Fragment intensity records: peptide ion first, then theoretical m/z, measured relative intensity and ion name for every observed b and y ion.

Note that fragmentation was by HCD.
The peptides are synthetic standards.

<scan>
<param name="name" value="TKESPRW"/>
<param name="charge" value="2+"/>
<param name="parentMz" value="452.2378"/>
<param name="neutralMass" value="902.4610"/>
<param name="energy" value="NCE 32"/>
<mz>205.0972 230.1499 350.1928 359.1925 401.7140 446.2245 458.2510 545.2831 674.3256 802.4206</mz>
<intensity>3.0 13.0 5.0 13.0 11.0 4.0 45.0 34.0 100.0 2.0</intensity>
<label>"y1" "b2" "b6^2" "b3" "y6^2" "b4" "y3" "y4" "y5" "y6"</label>
</scan>

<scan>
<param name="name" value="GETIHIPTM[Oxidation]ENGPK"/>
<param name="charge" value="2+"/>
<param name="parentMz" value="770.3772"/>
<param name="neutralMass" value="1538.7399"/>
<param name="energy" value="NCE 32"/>
<mz>147.1128 187.0713 244.1656 288.1190 301.1870 401.2031 415.2299 538.2620 544.2725 570.2793 626.8214 651.3461 677.3452 792.3557 889.4084 1002.4924 1139.5514 1296.5889</mz>
<intensity>1.1 7.5 5.4 23.7 7.5 4.3 8.6 63.4 3.2 14.0 2.1 46.2 2.1 2.1 100.0 23.7 15.1 2.1</intensity>
<label>"y1" "b2" "y2" "b3" "y3" "b4" "y4" "b5" "y5" "y10^2" "y11^2" "b6" "y12^2" "y7" "y8" "y9" "y10" "b12"</label>
</scan>

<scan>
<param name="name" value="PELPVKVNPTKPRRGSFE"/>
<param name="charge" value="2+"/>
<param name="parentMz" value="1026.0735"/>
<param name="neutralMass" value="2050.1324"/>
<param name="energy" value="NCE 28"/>
<mz>227.1026 340.1867 536.3079 595.2834 664.4028 694.3757 758.4232 763.4713 806.9859 835.4966 856.4838 877.5142 913.0258 952.5469 977.5471 1174.6327 1203.7096 1288.6757 1387.7440</mz>
<intensity>8.2 6.6 4.9 1.6 4.9 1.6 6.6 4.9 4.9 3.3 39.4 9.8 100.0 13.1 3.3 8.2 3.3 6.6 6.6</intensity>
<label>"b2" "b3" "b5" "y5" "b6" "y12^2" "y13^2" "b7" "b14^2" "b15^2" "y15^2" "b8" "y16^2" "b17^2" "y17^2" "y10" "b11" "y11" "y12"</label>
</scan>

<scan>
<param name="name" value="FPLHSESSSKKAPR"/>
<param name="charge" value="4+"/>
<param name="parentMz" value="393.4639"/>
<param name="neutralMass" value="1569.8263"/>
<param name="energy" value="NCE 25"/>
<mz>236.1555 248.1394 272.1717 343.2088 359.5280 405.2143 430.7511 442.9090 471.3038 475.2599 495.2714 538.7884 607.3178 663.8599</mz>
<intensity>2.0 2.0 2.0 5.0 1.0 18.0 6.0 14.0 5.0 100.0 3.0 15.0 20.0 4.0</intensity>
<label>"y4^2" "b4^2" "y2" "y3" "y10^3" "y11^3" "y8^2" "y12^3" "y4" "y13^3" "b4" "y10^2" "y11^2" "y12^2"</label>
</scan>

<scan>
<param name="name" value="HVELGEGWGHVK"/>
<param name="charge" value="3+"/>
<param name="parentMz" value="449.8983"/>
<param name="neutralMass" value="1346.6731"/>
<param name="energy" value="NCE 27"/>
<mz>147.1128 220.6344 237.1346 240.1343 246.1812 268.6450 313.6741 333.1663 342.1848 361.6770 366.1772 383.2401 406.7061 435.2169 440.2616 479.2613 491.7589 536.2827 551.7569 556.2802 601.2911 605.8144 626.3409 665.3253 683.3624 722.3468 812.4050 869.4265 965.4476 982.5105</mz>
<intensity>23.0 5.0 47.0 3.0 18.0 7.0 18.0 9.0 60.0 2.0 39.0 11.0 4.0 7.0 100.0 43.0 4.0 87.0 21.0 4.0 8.0 3.0 33.0 28.0 85.0 32.0 8.0 9.0 6.0 2.0</intensity>
<label>"y1" "y4^2" "b2" "b4^2" "y2" "b5^2" "y5^2" "b6^2" "y6^2" "b7^2" "b3" "y3" "y7^2" "y8^2" "y4" "b4" "y9^2" "b5" "b10^2" "y10^2" "b11^2" "y11^2" "y5" "b6" "y6" "b7" "y7" "y8" "b9" "y9"</label>
</scan>

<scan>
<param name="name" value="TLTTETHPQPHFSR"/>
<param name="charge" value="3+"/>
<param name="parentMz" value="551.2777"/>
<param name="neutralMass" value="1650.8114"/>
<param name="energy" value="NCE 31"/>
<mz>175.1190 215.1390 262.1510 316.1867 322.1692 409.2194 434.7249 503.2543 546.2770 553.7775 618.2994 643.3311 668.8233 719.3471 771.3896 775.8892 868.4424 1005.5013 1106.5476</mz>
<intensity>5.0 29.0 2.0 2.0 4.0 4.0 13.0 12.0 5.0 10.0 10.0 34.0 26.0 100.0 5.0 5.0 79.0 7.0 2.0</intensity>
<label>"y1" "b2" "y2" "b3" "y5^2" "y3" "y7^2" "y8^2" "y4" "y9^2" "y10^2" "y5" "y11^2" "y12^2" "y6" "y13^2" "y7" "y8" "y9"</label>
</scan>

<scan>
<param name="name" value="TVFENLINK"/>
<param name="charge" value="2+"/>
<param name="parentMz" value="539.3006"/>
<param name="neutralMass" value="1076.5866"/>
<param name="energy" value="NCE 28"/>
<mz>147.1128 201.1234 261.1557 348.1918 374.2398 439.2425 477.2344 487.3239 488.7767 601.3668 704.3614 730.4094 877.4778 976.5462</mz>
<intensity>3.0 52.0 15.0 3.0 9.0 18.0 1.0 4.0 2.0 15.0 1.0 16.0 100.0 2.0</intensity>
<label>"y1" "b2" "y2" "b3" "y3" "y7^2" "b4" "y4" "y8^2" "y5" "b6" "y6" "y7" "y8"</label>
</scan>

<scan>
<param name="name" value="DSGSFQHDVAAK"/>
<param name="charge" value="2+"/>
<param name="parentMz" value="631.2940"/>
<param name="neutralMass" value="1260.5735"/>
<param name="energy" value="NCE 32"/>
<mz>147.1128 203.0663 218.1499 289.1870 347.1198 388.2554 458.2378 501.7538 503.2824 530.2645 573.7805 640.3413 759.3057 768.3999 874.3326 915.4683 973.4010 1044.4381 1115.4752</mz>
<intensity>100.0 38.0 75.0 61.0 25.0 40.0 27.0 28.0 39.0 55.0 37.0 90.0 13.0 30.0 47.0 42.0 46.0 44.0 15.0</intensity>
<label>"y1" "b2" "y2" "y3" "b4" "y4" "y8^2" "y9^2" "y5" "y10^2" "y11^2" "y6" "b7" "y7" "b8" "y8" "b9" "b10" "b11"</label>
</scan>

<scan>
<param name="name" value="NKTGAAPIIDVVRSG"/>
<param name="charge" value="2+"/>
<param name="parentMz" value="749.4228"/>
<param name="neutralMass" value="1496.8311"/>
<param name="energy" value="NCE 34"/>
<mz>243.1452 319.1725 344.1928 401.2143 418.2408 472.2514 478.2822 517.3093 543.2885 632.3362 692.4014 745.4203 858.5043 955.5571 981.5364 1026.5942 1097.6313 1154.6528 1255.7004</mz>
<intensity>44.0 4.0 18.0 4.0 5.0 6.0 3.0 36.0 13.0 10.0 6.0 8.0 4.0 100.0 2.0 32.0 14.0 68.0 74.0</intensity>
<label>"b2" "y3" "b3" "b4" "y4" "b5" "y9^2" "y5" "b6" "y6" "y14^2" "y7" "y8" "y9" "b10" "y10" "y11" "y12" "y13"</label>
</scan>

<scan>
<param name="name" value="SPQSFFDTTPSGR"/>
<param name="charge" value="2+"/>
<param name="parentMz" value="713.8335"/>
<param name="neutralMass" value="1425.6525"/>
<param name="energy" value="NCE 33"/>
<mz>175.1190 185.0921 232.1404 313.1506 319.1725 400.1827 416.2252 517.2729 547.2511 618.3206 621.7911 670.3175 694.3195 733.3475 809.3464 880.4159 1027.4844 1114.5164 1242.5750</mz>
<intensity>7.0 25.0 3.0 26.0 2.0 21.0 53.0 19.0 4.0 69.0 2.0 18.0 2.0 53.0 2.0 91.0 58.0 100.0 27.0</intensity>
<label>"y1" "b2" "y2" "b3" "y3" "b4" "y4" "y5" "b5" "y6" "y11^2" "y12^2" "b6" "y7" "b7" "y8" "y9" "y10" "y11"</label>
</scan>

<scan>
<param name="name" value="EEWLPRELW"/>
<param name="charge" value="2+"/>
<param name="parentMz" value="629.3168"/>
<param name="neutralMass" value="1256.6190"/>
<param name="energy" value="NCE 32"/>
<mz>205.0972 259.0925 350.6925 445.1718 558.2559 603.3250 700.3777 813.4617 940.4523 999.5411 1053.5364</mz>
<intensity>6.0 12.0 1.0 7.0 1.0 3.0 100.0 20.0 2.0 21.0 3.0</intensity>
<label>"y1" "b2" "y5^2" "b3" "b4" "y4" "y5" "y6" "b7" "y7" "b8"</label>
</scan>

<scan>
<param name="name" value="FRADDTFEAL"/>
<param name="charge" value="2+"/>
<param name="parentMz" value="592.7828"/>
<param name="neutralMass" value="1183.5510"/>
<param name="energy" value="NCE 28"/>
<mz>132.1019 203.1390 304.1768 332.1816 353.6614 427.1956 490.2408 491.7169 527.2354 605.2678 706.3155 853.3839 982.4265 1053.4636</mz>
<intensity>27.0 35.0 1.0 2.0 2.0 5.0 4.0 11.0 1.0 11.0 37.0 50.0 100.0 35.0</intensity>
<label>"y1" "y2" "b2" "y3" "b6^2" "b7^2" "b4" "b8^2" "b9^2" "b5" "b6" "b7" "b8" "b9"</label>
</scan>

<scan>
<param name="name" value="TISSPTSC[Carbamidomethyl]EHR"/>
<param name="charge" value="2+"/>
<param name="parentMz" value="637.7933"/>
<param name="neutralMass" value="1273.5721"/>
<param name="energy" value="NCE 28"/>
<mz>175.1190 215.1390 302.1711 312.1779 389.2031 441.2205 443.6954 487.2114 530.7275 587.2695 601.2511 688.2831 789.3308 886.3836 973.4156 1060.4476 1100.4677</mz>
<intensity>6.0 49.0 12.0 6.0 4.0 3.0 45.0 24.0 71.0 6.0 4.0 7.0 6.0 68.0 20.0 100.0 1.0</intensity>
<label>"y1" "b2" "b3" "y2" "b4" "y3" "y7^2" "y8^2" "y9^2" "y10^2" "y4" "y5" "y6" "y7" "y8" "y9" "b10"</label>
</scan>